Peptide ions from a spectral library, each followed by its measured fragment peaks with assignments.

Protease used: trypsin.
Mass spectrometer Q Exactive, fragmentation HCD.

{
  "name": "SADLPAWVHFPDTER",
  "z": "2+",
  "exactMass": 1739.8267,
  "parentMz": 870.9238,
  "msms": [[101.072,20],[110.071,18,"immonium H"],[120.081,23,"immonium F"],[129.102,14],[136.076,21],[147.113,12],[159.076,12,"b2+"],[159.092,14,"immonium W"],[169.097,14],[175.119,37,"y1+"],[181.097,17],[201.123,13],[268.165,14],[274.103,100,"b3+"],[297.095,17],[309.156,38],[341.147,27],[355.177,18,"int. PAW"],[405.213,23,"y3+"],[444.224,12],[450.199,18],[472.219,20],[475.240,15],[485.721,14],[573.240,18],[593.783,13,"y9++"],[607.820,16],[617.290,47,"y5+"],[637.232,61],[656.342,25],[677.830,78,"y11++"],[687.318,26],[734.377,22,"y12++"],[755.406,13],[764.359,34,"y6+"],[802.823,12],[808.321,12],[811.834,11],[817.330,26],[826.334,42],[830.347,12],[839.346,35],[848.351,17],[853.426,15],[854.430,17],[892.469,29],[893.462,11],[899.390,12],[901.415,72,"y7+"],[946.515,26],[970.428,31],[977.477,13,"b9+"],[1000.485,38,"y8+"],[1001.476,14],[1005.550,40],[1006.540,15],[1069.489,13],[1104.620,47],[1186.571,22,"y9+"],[1214.629,88],[1257.595,13,"y10+"],[1285.568,14],[1354.657,85,"y11+"],[1398.650,12]]
}
Assignment confidence: very strong, 99%